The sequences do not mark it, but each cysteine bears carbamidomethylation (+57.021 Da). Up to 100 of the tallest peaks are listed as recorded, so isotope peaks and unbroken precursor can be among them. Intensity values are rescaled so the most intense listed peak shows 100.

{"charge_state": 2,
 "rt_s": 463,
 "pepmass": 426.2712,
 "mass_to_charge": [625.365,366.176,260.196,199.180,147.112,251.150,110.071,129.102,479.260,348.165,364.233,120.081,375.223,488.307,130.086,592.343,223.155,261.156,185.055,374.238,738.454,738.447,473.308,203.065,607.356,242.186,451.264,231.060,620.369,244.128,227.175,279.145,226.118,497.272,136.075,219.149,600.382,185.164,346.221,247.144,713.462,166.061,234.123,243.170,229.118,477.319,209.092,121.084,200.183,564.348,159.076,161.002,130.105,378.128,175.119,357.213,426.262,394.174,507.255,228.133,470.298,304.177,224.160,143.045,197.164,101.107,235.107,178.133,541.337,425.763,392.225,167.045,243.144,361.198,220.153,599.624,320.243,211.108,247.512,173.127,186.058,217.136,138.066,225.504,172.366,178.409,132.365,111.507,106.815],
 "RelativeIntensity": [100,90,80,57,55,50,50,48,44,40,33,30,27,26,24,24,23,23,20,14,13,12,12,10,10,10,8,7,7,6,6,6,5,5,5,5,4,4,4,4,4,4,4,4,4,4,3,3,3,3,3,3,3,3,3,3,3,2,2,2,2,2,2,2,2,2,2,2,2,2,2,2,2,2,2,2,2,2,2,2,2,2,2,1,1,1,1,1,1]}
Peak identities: 147.112 (y1), 260.196 (y2), 375.223 (y3), 488.307 (y4), 625.365 (y5), 738.454 (y6), 227.175 (b2), 364.233 (b3), 477.319 (b4), 592.343 (b5), 129.102 (y1-H2O), 130.086 (y1-NH3), 242.186 (y2-H2O), 243.170 (y2-NH3), 357.213 (y3-H2O), 470.298 (y4-H2O), 607.356 (y5-H2O), 346.221 (b3-H2O), 199.180 (a2), 564.348 (a5), 223.155 (internal-IH-CO), 229.118 (internal-LD), 251.150 (internal-IH), 366.176 (internal-HLD), 479.260 (internal-IHLD), 101.107 (imm(K)), 110.071 (imm(H)), 130.105 (y1-H2O M+1), 200.183 (a2 M+1), 224.160 (internal-IH-CO M+1)
First choice: IIHLDLK [50%] / LLHLDLK [10%] / ILHLDLK [10%] / ILHLDIK [10%]

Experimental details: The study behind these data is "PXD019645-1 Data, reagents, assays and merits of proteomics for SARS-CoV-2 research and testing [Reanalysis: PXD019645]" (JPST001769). The proteins were cleaved with trypsin. Acquisition was done on Orbitrap Fusion Lumos.